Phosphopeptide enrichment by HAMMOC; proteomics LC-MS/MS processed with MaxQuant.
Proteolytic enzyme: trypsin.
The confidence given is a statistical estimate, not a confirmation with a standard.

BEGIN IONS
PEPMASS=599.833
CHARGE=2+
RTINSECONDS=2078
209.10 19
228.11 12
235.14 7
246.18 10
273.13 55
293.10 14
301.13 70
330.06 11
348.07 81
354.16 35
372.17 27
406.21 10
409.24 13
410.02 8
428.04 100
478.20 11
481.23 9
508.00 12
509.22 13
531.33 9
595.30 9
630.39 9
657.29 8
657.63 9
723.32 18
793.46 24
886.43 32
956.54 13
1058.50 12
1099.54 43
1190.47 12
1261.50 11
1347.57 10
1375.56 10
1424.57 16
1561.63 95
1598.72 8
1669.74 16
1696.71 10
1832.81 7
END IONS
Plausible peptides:
1) GGKYYVITAAR [90%]
Calculated monoisotopic mass: 1197.6506 Da; Order taken from the database: G1-Y4, I7-R11
Peak annotations:
b4	406.21
y5	531.33
y6	630.39
y7	793.46